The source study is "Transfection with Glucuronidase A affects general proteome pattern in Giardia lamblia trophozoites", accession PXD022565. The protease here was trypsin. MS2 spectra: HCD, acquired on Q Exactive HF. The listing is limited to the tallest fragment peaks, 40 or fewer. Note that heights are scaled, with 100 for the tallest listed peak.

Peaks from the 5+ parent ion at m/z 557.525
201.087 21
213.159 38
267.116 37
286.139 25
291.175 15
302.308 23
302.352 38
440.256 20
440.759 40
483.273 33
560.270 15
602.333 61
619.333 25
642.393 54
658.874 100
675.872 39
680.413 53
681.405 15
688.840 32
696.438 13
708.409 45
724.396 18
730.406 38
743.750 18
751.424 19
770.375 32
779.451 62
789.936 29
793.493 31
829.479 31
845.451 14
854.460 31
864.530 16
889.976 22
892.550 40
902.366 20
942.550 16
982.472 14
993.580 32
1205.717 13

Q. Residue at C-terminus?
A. Arginine, symbol R.

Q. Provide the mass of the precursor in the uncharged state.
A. 2782.589 Da, which is the difference m/z − 1.00728 multiplied by 5.

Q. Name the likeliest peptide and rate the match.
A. VIIDRVPVIAEYVLSSHLHGPSLLR, 0.99

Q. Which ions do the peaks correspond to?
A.
201.09 → internal AE
213.16 → b2
602.33 → y11(2+)
642.39 → y6
658.87 → y12(2+)
696.44 → b6
708.41 → y13(2+)
779.45 → y7
789.94 → y14(2+)
793.49 → b7
845.45 → y15-H2O(2+)
854.46 → y15(2+)
889.98 → y16(2+)
892.55 → b8
1205.72 → b11

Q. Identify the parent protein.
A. Phosphorylase B kinase gamma catalytic chain (QR46_2845, A0A132NT11), residues 257 to 281.